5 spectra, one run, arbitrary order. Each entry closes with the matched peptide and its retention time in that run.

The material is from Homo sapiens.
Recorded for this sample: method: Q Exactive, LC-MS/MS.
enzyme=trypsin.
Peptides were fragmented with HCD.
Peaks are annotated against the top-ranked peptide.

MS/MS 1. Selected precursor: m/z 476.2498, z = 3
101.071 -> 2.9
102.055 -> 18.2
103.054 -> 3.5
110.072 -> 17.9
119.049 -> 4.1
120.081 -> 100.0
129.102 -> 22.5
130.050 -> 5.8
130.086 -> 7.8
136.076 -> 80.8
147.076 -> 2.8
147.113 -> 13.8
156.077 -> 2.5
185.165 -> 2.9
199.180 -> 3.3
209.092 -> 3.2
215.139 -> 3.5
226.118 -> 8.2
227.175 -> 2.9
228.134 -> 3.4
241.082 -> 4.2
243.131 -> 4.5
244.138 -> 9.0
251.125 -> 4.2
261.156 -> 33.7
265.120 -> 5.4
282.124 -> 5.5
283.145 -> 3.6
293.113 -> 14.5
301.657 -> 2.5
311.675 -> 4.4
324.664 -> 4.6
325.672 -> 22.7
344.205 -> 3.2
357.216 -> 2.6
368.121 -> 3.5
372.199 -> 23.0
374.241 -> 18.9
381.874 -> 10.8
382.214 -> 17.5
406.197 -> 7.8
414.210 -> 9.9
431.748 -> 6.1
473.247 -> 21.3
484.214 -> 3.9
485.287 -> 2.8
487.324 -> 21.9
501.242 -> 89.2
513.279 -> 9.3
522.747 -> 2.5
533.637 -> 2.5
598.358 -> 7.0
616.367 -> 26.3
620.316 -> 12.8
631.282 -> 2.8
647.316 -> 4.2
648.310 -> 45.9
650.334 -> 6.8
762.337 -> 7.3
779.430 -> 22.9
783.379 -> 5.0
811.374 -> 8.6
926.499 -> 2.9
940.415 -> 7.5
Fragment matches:
- 147.113: y1
- 261.156: y2
- 374.241: y3
- 487.324: y4
- 616.367: y5
- 779.430: y6
- 926.499: y7
- 244.138: b2
- 372.199: b3
- 501.242: b4
- 251.125: b4(2+)
- 648.310: b5
- 811.374: b6
- 940.415: b7
- 129.102: y1-H2O
- 130.086: y1-NH3
- 357.216: y3-NH3
- 598.358: y5-H2O
- 484.214: b4-NH3
- 631.282: b5-NH3
- 344.205: a3
- 473.247: a4
- 620.316: a5
- 783.379: a6
- 199.180: int. LL-CO
- 227.175: int. LL
- 228.134: int. LN
- 265.120: int. YE-CO
- 293.113: int. YE
- 406.197: int. YEL
- 101.071: imm Q
- 102.055: imm E
- 120.081: imm F
- 136.076: imm Y
Rank 1: RSQEFYELLNK
Match confidence: near certain, 99%
Also possible: none
RT: 112.2 min

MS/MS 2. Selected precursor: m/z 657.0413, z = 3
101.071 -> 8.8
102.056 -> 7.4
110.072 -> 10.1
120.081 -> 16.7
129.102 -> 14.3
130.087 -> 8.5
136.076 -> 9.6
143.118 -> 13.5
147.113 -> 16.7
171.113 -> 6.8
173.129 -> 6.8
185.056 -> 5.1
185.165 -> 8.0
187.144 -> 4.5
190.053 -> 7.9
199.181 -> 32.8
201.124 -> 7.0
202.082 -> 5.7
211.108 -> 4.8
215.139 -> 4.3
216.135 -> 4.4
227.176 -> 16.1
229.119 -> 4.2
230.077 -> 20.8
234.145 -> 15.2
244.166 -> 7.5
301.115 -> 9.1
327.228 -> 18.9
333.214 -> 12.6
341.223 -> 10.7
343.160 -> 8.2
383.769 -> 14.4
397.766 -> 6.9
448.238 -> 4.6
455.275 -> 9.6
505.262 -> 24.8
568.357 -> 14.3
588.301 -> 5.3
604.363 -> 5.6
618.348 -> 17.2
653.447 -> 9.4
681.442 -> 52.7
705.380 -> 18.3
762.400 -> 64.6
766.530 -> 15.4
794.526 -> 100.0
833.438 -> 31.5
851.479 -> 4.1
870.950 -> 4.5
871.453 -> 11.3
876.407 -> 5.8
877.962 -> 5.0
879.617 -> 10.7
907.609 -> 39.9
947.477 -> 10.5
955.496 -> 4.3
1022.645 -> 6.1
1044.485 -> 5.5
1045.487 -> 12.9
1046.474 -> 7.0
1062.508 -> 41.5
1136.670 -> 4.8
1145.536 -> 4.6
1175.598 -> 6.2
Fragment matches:
- 147.113: y1
- 234.145: y2
- 333.214: y3
- 448.238: y4
- 505.262: y5
- 618.348: y6
- 705.380: y7
- 762.400: y8
- 833.438: y9
- 947.477: y10
- 1062.508: y11
- 1175.598: y12
- 588.301: y12(2+)
- 171.113: b2
- 455.275: b4
- 568.357: b5
- 681.442: b6
- 341.223: b6(2+)
- 794.526: b7
- 397.766: b7(2+)
- 907.609: b8
- 1022.645: b9
- 1136.670: b10
- 604.363: b11(2+)
- 129.102: y1-H2O
- 130.087: y1-NH3
- 216.135: y2-H2O
- 1045.487: y11-NH3
- 143.118: a2
- 653.447: a6
- 766.530: a7
- 879.617: a8
- 173.129: int. SL-CO
- 199.181: int. LL-CO
- 201.124: int. SL
- 202.082: int. N(+0.98)N-CO
- 227.176: int. LL
- 229.119: int. IN(+0.98)
- 230.077: int. N(+0.98)N
- 301.115: int. N(+0.98)NA
- 343.160: int. IN(+0.98)N
- 101.071: imm Q
Rank 1: GLQRLLLIN(+0.98)NAGSLGDVSK
Match confidence: very likely, 95%
Also possible: none
RT: 164.8 min

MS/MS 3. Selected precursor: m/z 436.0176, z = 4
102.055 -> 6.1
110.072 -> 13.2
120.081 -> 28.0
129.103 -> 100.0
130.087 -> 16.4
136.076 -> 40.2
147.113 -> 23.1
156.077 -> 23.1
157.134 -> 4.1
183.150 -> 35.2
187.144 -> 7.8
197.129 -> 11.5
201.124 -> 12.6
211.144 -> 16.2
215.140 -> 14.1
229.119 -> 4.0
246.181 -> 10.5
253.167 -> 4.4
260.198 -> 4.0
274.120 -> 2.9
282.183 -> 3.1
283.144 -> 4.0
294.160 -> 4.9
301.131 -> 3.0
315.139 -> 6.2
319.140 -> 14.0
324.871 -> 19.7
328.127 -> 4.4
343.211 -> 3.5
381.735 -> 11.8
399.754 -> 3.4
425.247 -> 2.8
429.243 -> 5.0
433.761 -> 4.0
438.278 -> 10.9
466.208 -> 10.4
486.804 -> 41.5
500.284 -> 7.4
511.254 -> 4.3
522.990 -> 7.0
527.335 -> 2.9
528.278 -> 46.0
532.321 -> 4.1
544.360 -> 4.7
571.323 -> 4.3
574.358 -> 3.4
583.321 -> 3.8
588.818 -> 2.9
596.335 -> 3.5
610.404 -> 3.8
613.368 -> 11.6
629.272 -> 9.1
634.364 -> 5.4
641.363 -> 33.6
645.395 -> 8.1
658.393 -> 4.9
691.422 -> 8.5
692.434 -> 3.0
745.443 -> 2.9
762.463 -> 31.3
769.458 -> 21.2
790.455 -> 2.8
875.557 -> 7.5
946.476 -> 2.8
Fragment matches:
- 147.113: y1
- 260.198: y2
- 544.360: y5
- 691.422: y6
- 762.463: y7
- 381.735: y7(2+)
- 438.278: y8(2+)
- 486.804: y9(2+)
- 324.871: y9(3+)
- 528.278: b4
- 641.363: b5
- 769.458: b6
- 433.761: b7(2+)
- 532.321: b14(3+)
- 129.103: y1-H2O
- 130.087: y1-NH3
- 527.335: y5-NH3
- 745.443: y7-NH3
- 253.167: b2-NH3
- 511.254: b4-NH3
- 425.247: b7-NH3(2+)
- 500.284: a4
- 613.368: a5
- 183.150: int. PI-CO
- 211.144: int. PI
- 282.183: int. PIA
- 102.055: imm E
- 120.081: imm F
Rank 1: LREELKPIAFARGIK
Match confidence: near certain, 99%
Also possible: none
RT: 105.5 min

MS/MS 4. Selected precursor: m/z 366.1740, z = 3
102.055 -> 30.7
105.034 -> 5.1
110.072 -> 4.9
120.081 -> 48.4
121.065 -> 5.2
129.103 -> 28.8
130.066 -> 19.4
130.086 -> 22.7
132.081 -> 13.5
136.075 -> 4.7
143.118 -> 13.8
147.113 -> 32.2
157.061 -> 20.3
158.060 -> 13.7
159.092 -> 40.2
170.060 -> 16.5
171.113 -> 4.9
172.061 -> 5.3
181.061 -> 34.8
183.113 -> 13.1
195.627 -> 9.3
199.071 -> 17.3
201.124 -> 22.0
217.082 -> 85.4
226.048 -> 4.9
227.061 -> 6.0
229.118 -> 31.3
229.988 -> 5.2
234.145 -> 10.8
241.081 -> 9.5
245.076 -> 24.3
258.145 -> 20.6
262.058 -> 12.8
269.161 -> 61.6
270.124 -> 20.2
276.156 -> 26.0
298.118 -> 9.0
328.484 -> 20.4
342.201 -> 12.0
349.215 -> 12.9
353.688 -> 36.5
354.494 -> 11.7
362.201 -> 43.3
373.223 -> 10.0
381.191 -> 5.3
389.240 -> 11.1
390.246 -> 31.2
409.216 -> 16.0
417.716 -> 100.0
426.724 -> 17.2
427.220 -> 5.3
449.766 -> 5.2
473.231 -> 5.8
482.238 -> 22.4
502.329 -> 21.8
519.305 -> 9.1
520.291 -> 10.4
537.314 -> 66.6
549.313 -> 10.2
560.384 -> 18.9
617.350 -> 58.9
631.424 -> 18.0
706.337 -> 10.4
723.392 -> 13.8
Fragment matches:
- 147.113: y1
- 234.145: y2
- 390.246: y3
- 195.627: y3(2+)
- 537.314: y4
- 269.161: y4(2+)
- 723.392: y5
- 362.201: y5(2+)
- 426.724: y6(2+)
- 245.076: b2
- 129.103: y1-H2O
- 130.086: y1-NH3
- 373.223: y3-NH3
- 519.305: y4-H2O
- 520.291: y4-NH3
- 353.688: y5-NH3(2+)
- 417.716: y6-H2O(2+)
- 482.238: y7-H2O(2+)
- 217.082: a2
- 102.055: imm E
- 120.081: imm F
- 159.092: imm W
Rank 1: DEEWFRSK
Match confidence: near certain, 99%
Also possible: none
RT: 76.0 min

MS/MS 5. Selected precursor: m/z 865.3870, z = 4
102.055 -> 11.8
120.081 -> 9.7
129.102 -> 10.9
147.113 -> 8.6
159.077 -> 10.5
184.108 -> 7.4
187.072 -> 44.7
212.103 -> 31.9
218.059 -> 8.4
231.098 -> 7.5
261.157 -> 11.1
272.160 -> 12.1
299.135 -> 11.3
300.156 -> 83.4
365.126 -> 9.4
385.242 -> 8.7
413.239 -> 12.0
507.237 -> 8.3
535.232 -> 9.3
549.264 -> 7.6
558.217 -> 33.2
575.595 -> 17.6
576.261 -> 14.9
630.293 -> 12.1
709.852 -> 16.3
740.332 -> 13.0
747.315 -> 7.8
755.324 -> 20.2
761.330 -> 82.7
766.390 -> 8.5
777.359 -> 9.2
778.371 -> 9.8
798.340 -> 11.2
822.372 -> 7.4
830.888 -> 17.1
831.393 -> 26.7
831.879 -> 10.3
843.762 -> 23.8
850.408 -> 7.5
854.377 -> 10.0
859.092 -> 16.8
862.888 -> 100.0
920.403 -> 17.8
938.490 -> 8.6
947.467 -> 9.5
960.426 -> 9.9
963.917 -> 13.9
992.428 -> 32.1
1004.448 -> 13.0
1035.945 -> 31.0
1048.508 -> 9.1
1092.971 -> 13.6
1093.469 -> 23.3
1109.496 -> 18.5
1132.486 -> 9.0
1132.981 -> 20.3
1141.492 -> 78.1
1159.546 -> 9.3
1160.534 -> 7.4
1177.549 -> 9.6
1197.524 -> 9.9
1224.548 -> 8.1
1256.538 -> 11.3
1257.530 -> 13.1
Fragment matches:
- 147.113: y1
- 261.157: y2
- 549.264: y5
- 862.888: y15(2+)
- 575.595: y15(3+)
- 920.403: y16(2+)
- 963.917: y17(2+)
- 992.428: y18(2+)
- 1035.945: y19(2+)
- 1092.971: y20(2+)
- 1141.492: y21(2+)
- 761.330: y21(3+)
- 1256.538: y23(2+)
- 187.072: b2
- 300.156: b3
- 413.239: b4
- 630.293: b6
- 777.359: b7
- 947.467: b9
- 1048.508: b10
- 1177.549: b11
- 129.102: y1-H2O
- 830.888: y15-CH4SO(2+)
- 854.377: y15-NH3(2+)
- 960.426: y18-CH4SO(2+)
- 1109.496: y21-CH4SO(2+)
- 1132.486: y21-H2O(2+)
- 1132.981: y21-NH3(2+)
- 1159.546: b11-H2O
- 159.077: a2
- 272.160: a3
- 385.242: a4
- 184.108: int. PN-CO
- 212.103: int. PN
- 218.059: int. GC(+57.02)
- 231.098: int. TE
- 299.135: int. PNS
- 365.126: int. GC(+57.02)F
- 558.217: int. PNSGSD
- 102.055: imm E
- 120.081: imm F
- 831.393: y15-CH4SO(2+) M+1
- 1093.469: y20(2+) M+1
Rank 1: GELLGC(+57.02)FGLTEPNSGSDPSSM(+15.99)ETRAHYNSSNK
Match confidence: near certain, 99%
Also possible: none
RT: 128.8 min